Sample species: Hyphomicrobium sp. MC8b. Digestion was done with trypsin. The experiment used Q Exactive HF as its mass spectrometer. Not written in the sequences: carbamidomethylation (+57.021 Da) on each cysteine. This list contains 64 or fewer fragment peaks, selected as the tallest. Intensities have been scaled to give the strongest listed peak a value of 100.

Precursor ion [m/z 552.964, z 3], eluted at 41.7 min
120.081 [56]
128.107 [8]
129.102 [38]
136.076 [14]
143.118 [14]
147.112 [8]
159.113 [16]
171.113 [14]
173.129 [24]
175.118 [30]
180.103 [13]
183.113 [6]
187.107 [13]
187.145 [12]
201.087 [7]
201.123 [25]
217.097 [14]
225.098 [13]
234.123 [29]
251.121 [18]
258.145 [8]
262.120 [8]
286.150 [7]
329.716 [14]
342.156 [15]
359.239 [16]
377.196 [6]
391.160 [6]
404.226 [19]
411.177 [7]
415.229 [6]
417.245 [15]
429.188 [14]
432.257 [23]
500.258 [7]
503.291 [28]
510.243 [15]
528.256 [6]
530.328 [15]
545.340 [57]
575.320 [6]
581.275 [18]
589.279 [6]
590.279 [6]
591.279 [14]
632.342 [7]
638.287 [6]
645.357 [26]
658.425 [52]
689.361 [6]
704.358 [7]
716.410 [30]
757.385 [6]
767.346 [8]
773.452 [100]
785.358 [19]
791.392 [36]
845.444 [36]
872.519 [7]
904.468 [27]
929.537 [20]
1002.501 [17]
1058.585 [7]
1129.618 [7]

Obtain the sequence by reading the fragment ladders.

For precursor m/z 552.964 and charge 3+: neutral mass 1655.870 Da.

In the y series, reading runs from the C-terminus and begins at water plus a proton (19.018):
y1 147.112: +128.094 = K
y3 432.257: +285.145 = a gap that could be E + R, or V + W
y4 545.340: +113.083 = L/I
y5 658.425: +113.085 = L/I
y6 773.452: +115.027 = D
y7 872.519: +99.067 = V
y8 929.537: +57.018 = G
y9 1058.585: +129.048 = E
y10 1129.618: +71.033 = A
Step from the final y ion to the whole peptide (MH+): 527.26 = a stretch of undetermined residues

Series: b; read from: N-terminus; start: a proton (1.007):
b? 342.156: +341.149 = a stretch of undetermined residues
b? 429.188: +87.032 = S
b? 528.256: +99.068 = V
b? 785.358: +257.102 = a gap that could be A + W, or C(+57.02) + P, or E + Q

These steps get as far as <341.149>SVAEGVDLL<285.145>K, leaving the gaps open. I and L are not distinguished.

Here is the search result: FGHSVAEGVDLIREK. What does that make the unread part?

The gap of 341.149 is FGH, calculated 341.149.
The gap of 285.145 is RE, calculated 285.144.
The whole peptide comes to 1655.863 Da, against 1655.870 measured.

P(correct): 99%
Identified fragments:
y1 147.112
y3 432.257
y4 545.340
y5 658.425
y5 2+ 329.716
y6 773.452
y7 872.519
y8 929.537
y9 1058.585
y10 1129.618
b3 342.156
b4 429.188
b5 528.256
b8 785.358
y1-H2O 129.102
y2-H2O 258.145
y3-NH3 415.229
b4-H2O 411.177
b5-H2O 510.243
b8-H2O 767.346
a5 500.258
int. VA-CO 143.118
int. SV-CO 159.113
int. VA 171.113
int. SV 187.107
int. AE 201.087
int. HS 225.098
int. RE 286.150
Imm-F 120.081